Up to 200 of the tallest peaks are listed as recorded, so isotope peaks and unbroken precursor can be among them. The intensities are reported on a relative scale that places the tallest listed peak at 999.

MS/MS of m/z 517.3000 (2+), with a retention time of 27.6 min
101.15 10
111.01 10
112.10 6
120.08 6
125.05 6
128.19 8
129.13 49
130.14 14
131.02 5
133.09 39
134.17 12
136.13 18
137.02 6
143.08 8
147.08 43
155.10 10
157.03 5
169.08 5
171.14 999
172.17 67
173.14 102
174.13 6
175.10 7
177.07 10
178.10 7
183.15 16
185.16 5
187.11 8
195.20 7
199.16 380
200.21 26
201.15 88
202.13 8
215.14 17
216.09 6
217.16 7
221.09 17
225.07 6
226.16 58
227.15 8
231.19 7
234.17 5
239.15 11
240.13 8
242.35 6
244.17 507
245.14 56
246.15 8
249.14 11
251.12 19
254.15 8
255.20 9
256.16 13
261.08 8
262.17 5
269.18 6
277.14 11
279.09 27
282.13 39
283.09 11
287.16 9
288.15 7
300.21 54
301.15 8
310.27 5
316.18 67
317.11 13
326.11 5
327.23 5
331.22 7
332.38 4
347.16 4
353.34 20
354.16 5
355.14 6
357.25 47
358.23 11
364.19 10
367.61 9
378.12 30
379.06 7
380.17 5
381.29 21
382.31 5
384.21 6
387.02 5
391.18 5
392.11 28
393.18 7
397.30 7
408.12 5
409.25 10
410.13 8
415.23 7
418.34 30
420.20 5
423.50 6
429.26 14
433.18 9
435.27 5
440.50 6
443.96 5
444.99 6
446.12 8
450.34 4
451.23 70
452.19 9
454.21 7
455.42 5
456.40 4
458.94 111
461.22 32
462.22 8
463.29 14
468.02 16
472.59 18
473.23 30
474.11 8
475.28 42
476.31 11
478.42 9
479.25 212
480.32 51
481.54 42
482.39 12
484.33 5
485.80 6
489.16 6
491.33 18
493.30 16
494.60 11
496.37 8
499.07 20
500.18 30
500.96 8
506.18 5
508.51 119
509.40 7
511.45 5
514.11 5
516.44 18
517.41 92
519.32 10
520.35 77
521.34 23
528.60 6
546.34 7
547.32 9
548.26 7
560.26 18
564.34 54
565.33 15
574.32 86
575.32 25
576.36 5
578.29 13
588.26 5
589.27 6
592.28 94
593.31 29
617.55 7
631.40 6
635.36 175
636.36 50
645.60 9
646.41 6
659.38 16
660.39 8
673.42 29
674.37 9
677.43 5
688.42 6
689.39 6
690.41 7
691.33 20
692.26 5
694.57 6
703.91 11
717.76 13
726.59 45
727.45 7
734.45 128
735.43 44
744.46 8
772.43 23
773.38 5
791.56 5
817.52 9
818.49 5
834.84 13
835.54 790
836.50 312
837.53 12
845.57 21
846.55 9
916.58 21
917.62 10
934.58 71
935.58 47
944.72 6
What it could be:
* VVTVDYIPK (99%)
PTMs: none; Molecular formula: C49H80N10O14; Mass error: -0.1 ppm; Bonds covered: 8 of 8; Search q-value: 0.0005; Neutral mass: 1032.585 Da
Matched peaks:
a2: 171.14
y7: 835.54
y2: 244.17
b2: 199.16
y7 M+1: 836.50
y5: 635.36
y6: 734.45
p-H2O^2: 508.51
y8-H2O^2: 458.94
y4: 520.35
y8: 934.58
y2-H2O: 226.16
b3: 300.21
y5 M+1: 636.36
y1-H2O: 129.13
y3: 357.25
y8 M+1: 935.58
y6 M+1: 735.43
y1: 147.08
b3-H2O: 282.13
y7^2: 418.34
b7-H2O: 772.43
y4 M+1: 521.34
y8-H2O: 916.58
b4-H2O: 381.29
y3 M+1: 358.23
y8-H2O M+1: 917.62
b7-H2O M+1: 773.38
b4-H2O M+1: 382.31

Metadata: Recorded for this sample: organism: Ruminiclostridium cellulolyticum + Desulfovibrio vulgaris + Methanospirillum hungatei + Methanosaeta concilii; strain: H10 + Hildenborough + JF-1 + GP6; material: cells (quad-culture cell pellet); medium: modified VM medium with 10 g/L cellulose. The enzyme used for digestion was trypsin. Fragmentation was carried out by HCD, with LTQ Orbitrap Elite as the instrument. MS2 resolution: low (0.5 m/z tolerance).